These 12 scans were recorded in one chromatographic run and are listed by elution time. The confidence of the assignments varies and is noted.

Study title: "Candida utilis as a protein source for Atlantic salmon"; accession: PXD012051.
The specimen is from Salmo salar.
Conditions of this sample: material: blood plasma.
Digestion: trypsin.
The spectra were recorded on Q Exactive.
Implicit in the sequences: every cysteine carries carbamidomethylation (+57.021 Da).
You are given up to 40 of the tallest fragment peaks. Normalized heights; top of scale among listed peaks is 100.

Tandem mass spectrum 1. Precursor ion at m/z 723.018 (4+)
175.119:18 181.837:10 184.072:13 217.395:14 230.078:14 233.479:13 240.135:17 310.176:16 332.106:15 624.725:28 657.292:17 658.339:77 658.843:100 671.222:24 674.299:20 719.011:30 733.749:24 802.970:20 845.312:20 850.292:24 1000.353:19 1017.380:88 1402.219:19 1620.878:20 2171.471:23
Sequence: NDDHACHCSEDCLEKGDCCTNYK with an M+1 precursor (90%)
Cleavages seen: 6 of 22 | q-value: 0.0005 | Protein match: Ectonucleotide pyrophosphatase/phosphodiesterase family member 2 (enpp2l, A0ABM3E2E4) | Residues: 109-131 | Order not fixed by the main ion series: N1-D2, D3-H4, A5-H7, C8-D11, C12-K15, G16-N21, Y22-K23
Peak assignments:
| m/z | ion |
|---|---|
| 1017.380 | y8 |
| 671.222 | b11^2 |
| 850.292 | b7 |
| 802.970 | y19^3 |
| 1000.353 | y8-17 |
| 310.176 | y2 |
| 230.078 | b2 |

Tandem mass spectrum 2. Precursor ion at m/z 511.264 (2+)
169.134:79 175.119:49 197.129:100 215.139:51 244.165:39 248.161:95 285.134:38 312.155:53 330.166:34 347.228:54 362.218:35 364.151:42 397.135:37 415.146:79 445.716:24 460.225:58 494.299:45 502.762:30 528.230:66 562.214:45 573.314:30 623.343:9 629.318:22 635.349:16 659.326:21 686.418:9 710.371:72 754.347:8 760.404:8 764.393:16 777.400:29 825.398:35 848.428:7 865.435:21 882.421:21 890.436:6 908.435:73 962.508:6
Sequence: [+26.0157]-IGDSEFVTK (85%); anything else (15%)
Cleavages seen: 7 of 8 | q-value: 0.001 | Protein match: Apolipoprotein C-I (apoc1, A0A1S3N6L4) | Residues: 56-64 | Order not fixed by the main ion series: T8-K9
Peak assignments:
| m/z | ion |
|---|---|
| 197.129 | b2 |
| 248.161 | y2 |
| 169.134 | a2 |
| 710.371 | y6 |
| 528.230 | b5 |
| 347.228 | y3 |
| 312.155 | b3 |
| 494.299 | y4 |
| 364.151 | int. SEF |
| 825.398 | y7 |
| 882.421 | y8 |
| 623.343 | y5 |

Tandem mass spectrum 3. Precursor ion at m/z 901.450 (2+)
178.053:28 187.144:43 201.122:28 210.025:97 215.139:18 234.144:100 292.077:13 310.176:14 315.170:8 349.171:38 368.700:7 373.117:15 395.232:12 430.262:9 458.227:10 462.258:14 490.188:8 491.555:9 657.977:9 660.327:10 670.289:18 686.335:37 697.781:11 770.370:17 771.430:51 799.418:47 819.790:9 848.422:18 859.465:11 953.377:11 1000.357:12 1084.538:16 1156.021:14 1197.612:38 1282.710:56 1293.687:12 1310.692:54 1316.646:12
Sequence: TIDQFKDYITDLN[+0.9840]SK (98%)
Cleavages seen: 7 of 14 | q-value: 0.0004 | Protein match: Apolipoprotein Ea (apoea, A0A1S3M355) | Residues: 34-48 | Order not fixed by the main ion series: T1-I2, D3-Q4, K6-D7, Y8-D11, S14-K15
Peak assignments:
| m/z | ion |
|---|---|
| 234.144 | y2 |
| 187.144 | a2 |
| 1197.612 | y10 |
| 349.171 | y3 |
| 215.139 | b2 |
| 848.422 | b7 |
| 462.258 | y4 |
| 458.227 | b4 |
| 660.327 | y6-18 |

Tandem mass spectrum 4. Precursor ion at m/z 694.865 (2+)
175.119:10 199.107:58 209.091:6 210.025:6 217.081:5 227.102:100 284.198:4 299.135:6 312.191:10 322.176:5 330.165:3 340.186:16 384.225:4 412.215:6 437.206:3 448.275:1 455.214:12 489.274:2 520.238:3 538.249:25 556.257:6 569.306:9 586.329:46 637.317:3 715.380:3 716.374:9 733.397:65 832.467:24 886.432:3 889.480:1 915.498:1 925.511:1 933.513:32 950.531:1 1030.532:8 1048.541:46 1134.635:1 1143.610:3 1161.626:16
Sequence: EPLEARLSTSER with an M+1 precursor (40%); anything else (60%)
Peak assignments:
| m/z | ion |
|---|---|
| 227.102 | b2 |
| 199.107 | a2 |
| 1048.541 | y9 |
| 340.186 | b3 |
| 1161.626 | y10 |
| 175.119 | y1 |
| 312.191 | a3 |
| 1030.532 | y9-18 |
| 209.091 | b2-18 |
| 217.081 | int. SE |
| 322.176 | b3-18 |
| 1143.610 | y10-18 |

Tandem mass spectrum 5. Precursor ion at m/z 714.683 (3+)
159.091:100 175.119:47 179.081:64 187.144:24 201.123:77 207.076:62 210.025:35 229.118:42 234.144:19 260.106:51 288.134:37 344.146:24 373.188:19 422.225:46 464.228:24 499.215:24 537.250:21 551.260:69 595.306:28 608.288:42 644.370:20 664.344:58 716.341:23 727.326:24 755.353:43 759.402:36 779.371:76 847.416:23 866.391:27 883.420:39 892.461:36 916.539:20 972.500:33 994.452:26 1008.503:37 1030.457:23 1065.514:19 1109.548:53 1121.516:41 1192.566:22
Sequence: MGTSIM[+15.9949]LPTAGGDLDISSAMR with an M+2 precursor (60%); M[+15.9949]GTSIMLPTAGGDLDISSAMR with an M+2 precursor (25%); anything else (15%)
Too few site-determining ions to place the modification firmly.
Protein match: Lipocalin (LIPO, B5XGC5) | Residues: 56-76
Peak assignments, taking the likeliest candidate:
| m/z | ion |
|---|---|
| 779.371 | y7 |
| 551.260 | y5 |
| 664.344 | y6 |
| 175.119 | y1 |
| 1121.516 | y11 |
| 892.461 | y8 |
| 499.215 | int. PTAGGD |
| 344.146 | int. DLD |
| 464.228 | y4 |
| 1192.566 | y12 |
Likely also present: MQLSQSLDNLQQFADSTSK [z=3] - y2 234.144, b2 260.106, b3 373.188, y4 422.225, y5 537.250, y6 608.288, y7 755.353, y8 883.420

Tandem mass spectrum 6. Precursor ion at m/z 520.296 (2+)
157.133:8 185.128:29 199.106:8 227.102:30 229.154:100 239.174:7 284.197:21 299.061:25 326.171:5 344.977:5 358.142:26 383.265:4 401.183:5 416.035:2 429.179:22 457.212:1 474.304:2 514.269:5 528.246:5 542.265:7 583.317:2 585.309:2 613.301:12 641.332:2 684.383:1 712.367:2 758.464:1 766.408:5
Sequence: LAVVPEMAPL (70%); anything else (30%)
Peak assignments:
| m/z | ion |
|---|---|
| 229.154 | y2 |
| 227.102 | int. PE |
| 185.128 | b2 |
| 358.142 | int. PEM |
| 429.179 | int. PEMA |
| 284.197 | b3 |
| 157.133 | a2 |
| 199.106 | int. PE-28 |
| 542.265 | y5-18 |
| 326.171 | int. VPE |
| 383.265 | b4 |
| 457.212 | int. VPEM |

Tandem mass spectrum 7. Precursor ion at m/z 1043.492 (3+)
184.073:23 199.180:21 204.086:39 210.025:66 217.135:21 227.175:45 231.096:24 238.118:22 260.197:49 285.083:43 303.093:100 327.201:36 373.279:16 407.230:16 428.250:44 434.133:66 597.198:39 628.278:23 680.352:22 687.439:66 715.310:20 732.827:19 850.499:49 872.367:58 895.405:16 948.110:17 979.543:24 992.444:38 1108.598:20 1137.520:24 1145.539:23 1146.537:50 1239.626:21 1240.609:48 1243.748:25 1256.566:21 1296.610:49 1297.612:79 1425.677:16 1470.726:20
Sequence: FGLNESKFDDFEVETEMEEYGTGVILK with an M+2 precursor (90%)
Cleavages seen: 8 of 26 | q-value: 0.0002 | Protein match: Alpha-2-macroglobulin isoform X1 (LOC106612540, A0ABM3FAX4) | Residues: 311-337 | Order not fixed by the main ion series: F1-E12, V13-E16, G21-V24, L26-K27
Peak assignments:
| m/z | ion |
|---|---|
| 687.439 | y7 |
| 260.197 | y2 |
| 850.499 | y8 |
| 979.543 | y9 |
| 1239.626 | y11 |
| 1108.598 | y10 |
| 715.310 | b12^2 |
| 373.279 | y3 |

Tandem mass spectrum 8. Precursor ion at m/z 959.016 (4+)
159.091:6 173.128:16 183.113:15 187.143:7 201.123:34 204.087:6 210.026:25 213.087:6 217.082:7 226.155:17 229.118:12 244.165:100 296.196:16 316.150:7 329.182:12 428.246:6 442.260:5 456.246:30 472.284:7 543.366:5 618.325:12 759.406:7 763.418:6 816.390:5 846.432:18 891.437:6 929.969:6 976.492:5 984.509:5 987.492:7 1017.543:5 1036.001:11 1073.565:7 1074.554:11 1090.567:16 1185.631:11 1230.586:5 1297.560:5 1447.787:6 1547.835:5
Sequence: VTLNLQSQYHGKELTTNMIIVDLKMLSGFVPDPK with an M+3 precursor (55%); anything else (45%)
Peak assignments:
| m/z | ion |
|---|---|
| 244.165 | y2 |
| 201.123 | b2 |
| 456.246 | y4 |
| 846.432 | y8 |
| 226.155 | y2-18 |
| 173.128 | a2 |
| 1090.567 | y10 |
| 296.196 | b3-18 |
| 183.113 | b2-18 |
| 329.182 | int. TLN |
| 229.118 | int. DL |
| 759.406 | y7 |
| 428.246 | b4 |
| 213.087 | int. PD |

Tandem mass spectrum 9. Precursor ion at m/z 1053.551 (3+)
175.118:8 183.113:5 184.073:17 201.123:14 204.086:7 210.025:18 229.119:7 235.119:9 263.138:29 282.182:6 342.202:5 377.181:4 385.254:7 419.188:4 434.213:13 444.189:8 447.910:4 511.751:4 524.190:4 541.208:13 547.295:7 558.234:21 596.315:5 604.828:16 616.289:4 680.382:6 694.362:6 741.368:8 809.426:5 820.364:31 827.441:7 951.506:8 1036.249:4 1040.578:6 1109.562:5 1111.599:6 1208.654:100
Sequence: [+43.0058]-GVPHLFSVALSDNTLDQLPANVFSHAPLR (35%); anything else (65%)
Peak assignments:
| m/z | ion |
|---|---|
| 1208.654 | y11 |
| 604.828 | y11^2 |
| 201.123 | int. LS |
| 434.213 | b4 |
| 235.119 | int. PH |
| 951.506 | b9 |
| 741.368 | b14^2 |
| 175.118 | y1 |
| 827.441 | y7 |
| 547.295 | b5 |
| 385.254 | y3 |
| 229.119 | int. LD |
| 1111.599 | y10 |
| 694.362 | b6 |
| 282.182 | int. LPA |
| 680.382 | y6 |
| 596.315 | y11-17^2 |
| 809.426 | y7-18 |
| 183.113 | int. LS-18 |

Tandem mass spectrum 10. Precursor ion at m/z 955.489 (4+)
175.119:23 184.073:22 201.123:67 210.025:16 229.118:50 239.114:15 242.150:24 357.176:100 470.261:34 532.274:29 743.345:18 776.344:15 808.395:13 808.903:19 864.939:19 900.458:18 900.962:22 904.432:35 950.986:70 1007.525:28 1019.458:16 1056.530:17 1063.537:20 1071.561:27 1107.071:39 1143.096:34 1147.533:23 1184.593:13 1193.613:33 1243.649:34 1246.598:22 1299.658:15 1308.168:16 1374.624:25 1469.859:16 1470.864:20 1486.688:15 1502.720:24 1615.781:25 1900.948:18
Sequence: DLQIQTTQQM[+15.9949]QTTAAQITALLQQVQDKEDEIDR with an M+2 precursor (85%); anything else (15%)
Cleavages seen: 21 of 32 | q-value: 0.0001 | Protein match: Leucine-rich repeat-containing protein DDB_G0290503 isoform X1 (LOC106569441, A0ABM3CUI0) | Residues: 404-436 | Order not fixed by the main ion series: D1-L2, Q5-Q9, M10-Q11, T12-A14, E28-D29, E30-D32
Peak assignments:
| m/z | ion |
|---|---|
| 357.176 | b3 |
| 950.986 | y16^2 |
| 201.123 | a2 |
| 229.118 | b2 |
| 1107.071 | y19^2 |
| 904.432 | y7 |
| 1243.649 | y22^2 |
| 470.261 | b4 |
| 532.274 | y4 |
| 1007.525 | y17^2 |
| 1071.561 | y18^2 |
| 1615.781 | y13 |
| 1374.624 | y11 |
| 242.150 | int. LQ |
| 1502.720 | y12 |
| 175.119 | y1 |
| 1147.533 | y9 |
| 1246.598 | y10 |
| 900.962 | y15^2+i |
| 808.903 | y13^2+i |
| 864.939 | y14^2 |
| 900.458 | y15^2 |
| 1900.948 | y16 |
| 743.345 | y12-17^2 |
| 1056.530 | b9 |
| 1019.458 | y8 |
| 776.344 | y6 |
| 808.395 | y13^2 |
| 1184.593 | y21-17^2 |

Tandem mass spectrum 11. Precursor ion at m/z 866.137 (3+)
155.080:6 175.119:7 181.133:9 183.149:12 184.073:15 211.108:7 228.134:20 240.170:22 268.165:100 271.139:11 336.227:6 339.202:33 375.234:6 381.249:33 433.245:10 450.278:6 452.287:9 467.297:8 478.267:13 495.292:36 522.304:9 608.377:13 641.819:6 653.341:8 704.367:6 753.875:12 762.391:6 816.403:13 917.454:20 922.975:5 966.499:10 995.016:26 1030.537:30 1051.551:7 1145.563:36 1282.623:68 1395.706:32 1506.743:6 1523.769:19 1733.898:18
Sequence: PLLGANPSPLPRLSGSDPFASFTVR (35%); anything else (65%)
Peak assignments:
| m/z | ion |
|---|---|
| 381.249 | b4 |
| 183.149 | a2 |
| 452.287 | b5 |
| 522.304 | y4 |
| 175.119 | y1 |
| 375.234 | y3 |

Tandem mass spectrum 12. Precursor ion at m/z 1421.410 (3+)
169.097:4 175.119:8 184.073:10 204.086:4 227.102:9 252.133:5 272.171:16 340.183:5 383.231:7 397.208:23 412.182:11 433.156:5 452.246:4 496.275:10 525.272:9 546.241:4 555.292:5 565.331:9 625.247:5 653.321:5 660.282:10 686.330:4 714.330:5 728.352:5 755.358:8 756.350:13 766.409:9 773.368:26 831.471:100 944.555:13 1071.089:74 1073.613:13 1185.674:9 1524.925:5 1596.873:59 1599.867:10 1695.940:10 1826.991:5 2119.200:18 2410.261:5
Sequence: SSEELNIPATLSIPAIDVPEIGWMVPANEIQIPTFTIPR with an M+3 precursor (90%)
Cleavages seen: 11 of 38 | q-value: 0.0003 | Protein match: Apolipoprotein B-100 (apoba, A0A1S3SQ44) | Residues: 1267-1305 | Order not fixed by the main ion series: S1-E4, P8-W23, P26-Q31, P33-I37
Peak assignments:
| m/z | ion |
|---|---|
| 831.471 | y7 |
| 1596.873 | y14 |
| 773.368 | b7 |
| 397.208 | int. PAID |
| 272.171 | y2 |
| 944.555 | y8 |
| 412.182 | int. PANE |
| 496.275 | int. PAIDV |
| 1695.940 | y15 |
| 660.282 | b6 |
| 227.102 | int. PE |
| 755.358 | b7-18 |
| 175.119 | y1 |
| 383.231 | int. IPAT |
| 714.330 | int. PEIGWM |
| 433.156 | b4 |
| 1826.991 | y16 |
| 653.321 | int. PANEIQ |
| 546.241 | b5 |
| 169.097 | int. PA |